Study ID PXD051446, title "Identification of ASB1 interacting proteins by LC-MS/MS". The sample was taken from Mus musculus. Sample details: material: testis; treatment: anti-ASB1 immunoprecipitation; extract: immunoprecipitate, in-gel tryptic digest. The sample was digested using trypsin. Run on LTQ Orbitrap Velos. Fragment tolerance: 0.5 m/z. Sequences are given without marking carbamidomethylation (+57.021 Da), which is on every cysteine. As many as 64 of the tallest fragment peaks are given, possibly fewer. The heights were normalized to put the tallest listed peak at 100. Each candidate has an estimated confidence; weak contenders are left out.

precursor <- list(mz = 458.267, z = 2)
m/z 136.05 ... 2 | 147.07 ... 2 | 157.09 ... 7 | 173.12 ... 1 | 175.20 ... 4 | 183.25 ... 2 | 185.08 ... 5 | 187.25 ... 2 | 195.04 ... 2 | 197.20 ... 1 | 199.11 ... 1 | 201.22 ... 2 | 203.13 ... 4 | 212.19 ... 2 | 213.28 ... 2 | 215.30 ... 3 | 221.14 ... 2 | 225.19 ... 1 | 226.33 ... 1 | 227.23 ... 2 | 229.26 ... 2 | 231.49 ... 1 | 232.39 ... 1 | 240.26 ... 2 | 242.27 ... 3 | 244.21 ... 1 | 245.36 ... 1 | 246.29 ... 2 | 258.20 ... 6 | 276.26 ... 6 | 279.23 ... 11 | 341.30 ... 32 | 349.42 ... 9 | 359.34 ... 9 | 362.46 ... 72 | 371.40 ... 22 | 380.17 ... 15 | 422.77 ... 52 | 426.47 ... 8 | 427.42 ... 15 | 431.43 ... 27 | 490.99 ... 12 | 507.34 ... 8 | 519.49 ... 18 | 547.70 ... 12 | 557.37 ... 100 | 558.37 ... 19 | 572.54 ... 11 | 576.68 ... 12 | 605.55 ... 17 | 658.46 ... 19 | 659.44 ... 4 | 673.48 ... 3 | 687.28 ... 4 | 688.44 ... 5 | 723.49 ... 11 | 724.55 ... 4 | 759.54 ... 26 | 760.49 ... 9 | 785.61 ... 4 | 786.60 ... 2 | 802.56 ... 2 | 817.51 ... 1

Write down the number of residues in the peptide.
9 amino acid residues.

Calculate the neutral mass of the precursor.
914.519 Da, found by subtracting 1.00728 from the m/z and multiplying the difference by 2.

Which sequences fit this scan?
{"GVTTPAITR": "probable, 95%"}

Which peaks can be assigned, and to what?
175.20 [y1], 276.26 [y2], 557.37 [y5], 279.23 [y5++], 658.46 [y6], 759.54 [y7], 359.34 [b4], 240.26 [b3-H2O], 341.30 [b4-H2O], 723.49 [b8-H2O], 558.37 [y5 isotope], 659.44 [y6 isotope], 724.55 [b8-H2O isotope], 760.49 [y7 isotope]